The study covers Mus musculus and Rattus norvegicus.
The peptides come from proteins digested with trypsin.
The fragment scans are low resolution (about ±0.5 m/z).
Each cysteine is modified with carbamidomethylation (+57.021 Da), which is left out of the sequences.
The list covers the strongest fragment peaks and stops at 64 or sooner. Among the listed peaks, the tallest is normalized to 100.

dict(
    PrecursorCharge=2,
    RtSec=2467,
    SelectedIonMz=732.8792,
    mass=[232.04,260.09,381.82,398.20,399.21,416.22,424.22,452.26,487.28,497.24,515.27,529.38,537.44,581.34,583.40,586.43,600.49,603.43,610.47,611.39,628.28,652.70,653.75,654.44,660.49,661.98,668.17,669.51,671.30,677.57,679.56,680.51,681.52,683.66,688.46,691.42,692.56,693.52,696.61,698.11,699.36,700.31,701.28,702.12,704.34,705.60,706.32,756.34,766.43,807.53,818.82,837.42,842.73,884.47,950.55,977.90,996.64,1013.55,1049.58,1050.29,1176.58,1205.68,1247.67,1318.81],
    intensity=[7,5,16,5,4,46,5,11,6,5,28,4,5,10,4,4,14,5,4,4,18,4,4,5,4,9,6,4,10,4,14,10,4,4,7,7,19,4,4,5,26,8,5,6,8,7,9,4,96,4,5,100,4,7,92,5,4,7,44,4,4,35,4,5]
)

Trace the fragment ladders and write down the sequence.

The precursor ion at m/z 732.8792 carries charge 2+, so its neutral mass is 1463.744 Da.

Reading the y ions from the C-terminus, with water plus a proton (19.018) as the start:
y ion 452.26: +433.24 = an unassigned stretch
y ion 581.34: +129.08 = E
y ion 766.43: +185.09 = perhaps A + N, or G + K/Q (order unknown)
y ion 837.42: +70.99 = A
y ion 950.55: +113.13 = L/I
y ion 1049.58: +99.03 = V
y ion 1205.68: +156.10 = perhaps R, or G + V (order unknown)
What is left from the last y ion to MH+: 259.07 = perhaps C(+57.02) + V, or K/Q + M (order unknown)

b-ion ladder, read starting at the N-terminus, from a single proton (1.007):
b2 260.09: +259.08 = perhaps C(+57.02) + V, or K/Q + M (order unknown)
b ion 416.22: +156.13 = perhaps R, or G + V (order unknown)
b ion 515.27: +99.05 = V
b ion 628.28: +113.01 = L/I
b ion 699.36: +71.08 = A
b ion 756.34: +56.98 = G
b ion 884.47: +128.13 = K/Q
b ion 1013.55: +129.08 = E
b ion 1176.58: +163.03 = Y
b ion 1247.67: +71.09 = A
b ion 1318.81: +71.14 = A
The last b ion falls 127.93 short of MH+ minus water, which corresponds to K/Q

Result: [259.08 Da][156.13 Da]VLAG(K/Q)EYAA(K/Q), incomplete where a mass is shown. Read L as L or I.

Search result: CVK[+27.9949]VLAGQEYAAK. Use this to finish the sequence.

Gap 259.08 -> C[+57.0215]V (259.099)
Gap 156.13 -> K[+27.9949] (156.090)
Whole peptide: calculated 1463.744 Da, measured 1463.744.

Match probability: 90%
Matched peaks:
452.26: y4+
581.34: y5+
766.43: y7+
837.42: y8+
950.55: y9+
1049.58: y10+
1205.68: y11+
603.43: y11++
260.09: b2+
416.22: b3+
515.27: b4+
628.28: b5+
699.36: b6+
756.34: b7+
884.47: b8+
1013.55: b9+
1176.58: b10+
1247.67: b11+
1318.81: b12+
691.42: y6-H2O+
398.20: b3-H2O+
497.24: b4-H2O+
610.47: b5-H2O+
611.39: b5-NH3+
232.04: a2+
487.28: a4+
600.49: a5+
700.31: b6+ isotope